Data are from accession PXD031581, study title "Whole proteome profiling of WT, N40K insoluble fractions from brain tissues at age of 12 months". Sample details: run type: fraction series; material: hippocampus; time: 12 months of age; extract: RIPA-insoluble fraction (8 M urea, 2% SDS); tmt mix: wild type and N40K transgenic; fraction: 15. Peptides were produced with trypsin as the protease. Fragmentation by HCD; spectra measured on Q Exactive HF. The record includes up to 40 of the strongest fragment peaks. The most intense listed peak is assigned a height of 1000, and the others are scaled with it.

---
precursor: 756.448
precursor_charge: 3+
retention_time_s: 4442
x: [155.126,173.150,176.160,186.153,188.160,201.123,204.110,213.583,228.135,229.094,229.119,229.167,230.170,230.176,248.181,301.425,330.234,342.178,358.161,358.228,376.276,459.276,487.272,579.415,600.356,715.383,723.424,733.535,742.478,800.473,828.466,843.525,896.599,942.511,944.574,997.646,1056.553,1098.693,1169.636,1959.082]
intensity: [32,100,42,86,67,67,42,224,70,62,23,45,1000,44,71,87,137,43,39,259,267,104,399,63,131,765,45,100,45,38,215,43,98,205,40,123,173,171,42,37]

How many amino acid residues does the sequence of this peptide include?
A total of 13 residues.

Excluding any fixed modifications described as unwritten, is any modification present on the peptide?
Yes, it has a TMT 6/10/11-plex tag on the N-terminus, a TMT 6/10/11-plex tag on K12 and a TMT 6/10/11-plex tag on K13.

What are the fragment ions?
m/z 230.170: intact tag
m/z 715.383: b_4+
m/z 487.272: b_2+
m/z 376.276: y_1+
m/z 358.228: b_1+
m/z 828.466: b_5+
m/z 942.511: b_6+
m/z 1056.553: b_7+
m/z 1098.693: y_5+
m/z 330.234: a_1+
m/z 600.356: b_3+
m/z 997.646: y_4+
m/z 459.276: a_2+
m/z 733.535: y_2+
m/z 896.599: y_3+
m/z 228.135: internal IN
m/z 201.123: internal LD-CO
m/z 229.094: internal NN
m/z 723.424: internal TTYK[TMT6plex]
m/z 342.178: internal INN
m/z 1169.636: b_8+
m/z 358.161: internal ELD
m/z 800.473: a_5+
m/z 229.119: internal LD

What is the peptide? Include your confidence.
[TMT6plex]-QELDINNITTYK[TMT6plex]K[TMT6plex]
Confidence: 0.99

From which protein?
Calbindin (Calb1, P12658), residues 224 to 236.